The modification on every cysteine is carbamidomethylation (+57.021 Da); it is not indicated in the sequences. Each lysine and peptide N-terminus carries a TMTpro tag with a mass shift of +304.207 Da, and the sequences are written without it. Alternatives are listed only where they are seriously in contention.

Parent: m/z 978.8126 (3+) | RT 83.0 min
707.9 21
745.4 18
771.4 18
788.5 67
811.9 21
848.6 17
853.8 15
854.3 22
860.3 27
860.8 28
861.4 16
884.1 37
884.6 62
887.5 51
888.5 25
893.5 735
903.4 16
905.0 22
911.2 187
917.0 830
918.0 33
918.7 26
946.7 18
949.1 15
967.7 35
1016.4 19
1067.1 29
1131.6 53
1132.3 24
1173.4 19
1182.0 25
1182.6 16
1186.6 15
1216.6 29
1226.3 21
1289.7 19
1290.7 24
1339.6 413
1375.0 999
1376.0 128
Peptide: NPLGDDDAS[Phospho]ATASKTETSQVAPA (0.35) or NPLGDDDASATAS[Phospho]KTETSQVAPA (0.20) or NPLGDDDASAT[Phospho]ASKTETSQVAPA (0.15)
Matched peaks (top candidate): b21^2+ at 1375.0, y15^2+ at 917.0, b20^2+ at 1339.6, b16^2+ at 1131.6, b14-98^2+ at 967.7, b18-18^2+ at 1216.6, b15^2+ at 1067.1, b17^2+ at 1182.0, b12-98^2+ at 707.9

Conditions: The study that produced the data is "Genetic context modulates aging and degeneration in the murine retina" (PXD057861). The sample is from Mus musculus. Sample details: material: retina; mixed conditions: nine mouse strains at 4, 12 and 18 months, both sexes, plus pooled carrier channel. Enzyme used for proteolysis: trypsin. Mass spectrometer: Orbitrap Eclipse. Fragmentation method: CID. The fragment scans are low resolution (about ±0.5 m/z).